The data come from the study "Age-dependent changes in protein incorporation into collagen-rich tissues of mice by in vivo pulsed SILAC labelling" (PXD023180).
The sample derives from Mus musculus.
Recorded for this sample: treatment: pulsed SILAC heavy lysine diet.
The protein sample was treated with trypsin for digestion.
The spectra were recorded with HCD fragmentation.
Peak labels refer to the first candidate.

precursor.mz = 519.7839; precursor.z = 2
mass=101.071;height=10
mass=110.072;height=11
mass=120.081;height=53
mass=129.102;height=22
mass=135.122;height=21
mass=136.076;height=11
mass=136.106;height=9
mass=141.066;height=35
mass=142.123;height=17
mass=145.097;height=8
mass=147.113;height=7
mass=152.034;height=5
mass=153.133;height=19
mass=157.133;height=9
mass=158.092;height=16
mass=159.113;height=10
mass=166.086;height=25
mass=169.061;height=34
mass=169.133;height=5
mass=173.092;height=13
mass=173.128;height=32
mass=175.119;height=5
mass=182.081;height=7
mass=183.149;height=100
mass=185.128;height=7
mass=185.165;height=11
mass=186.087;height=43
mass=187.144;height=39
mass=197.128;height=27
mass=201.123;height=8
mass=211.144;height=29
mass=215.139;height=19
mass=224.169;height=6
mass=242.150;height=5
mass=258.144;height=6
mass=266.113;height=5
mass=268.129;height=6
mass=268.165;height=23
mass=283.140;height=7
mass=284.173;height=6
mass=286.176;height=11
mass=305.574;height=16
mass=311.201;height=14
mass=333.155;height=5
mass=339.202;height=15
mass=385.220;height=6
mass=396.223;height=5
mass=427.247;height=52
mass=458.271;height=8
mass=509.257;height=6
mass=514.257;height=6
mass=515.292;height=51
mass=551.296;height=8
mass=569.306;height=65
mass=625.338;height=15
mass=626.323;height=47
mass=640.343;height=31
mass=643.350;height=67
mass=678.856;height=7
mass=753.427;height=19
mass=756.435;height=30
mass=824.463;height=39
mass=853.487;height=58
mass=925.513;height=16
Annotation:
mz,ion
183.149,PI-CO internal
643.350,y6
853.487,y8
120.081,imm F
427.247,y8++
515.292,y5
626.323,y6-NH3
186.087,b2
169.061,b2-NH3
756.435,y7
211.144,PI internal
135.122,y1-H2O
153.133,y1
158.092,a2
339.202,PIQ internal
625.338,y6-H2O
311.201,y3
101.071,imm Q
136.106,y1-NH3
458.271,y4
283.140,b3
224.169,y2
266.113,b3-NH3
333.155,QGF internal
242.150,IQ internal
396.223,b4
Candidate: ANPIQGFSAK(+6.02)
Probability correct: 90%
Could also be: none
PTMs: a heavy SILAC label on K10; Molecular formula: C40[13C]6H73N13O14; Calculated mass: 1037.5601 Da; Intensity explained: 55%; Backbone bonds with an ion: 8 of 9; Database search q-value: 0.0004; Protein: Cytochrome c oxidase subunit 4 isoform 1, mitochondrial (Cox4i1, P19783); Species: Mus musculus; Precursor neutral mass: 1037.553 Da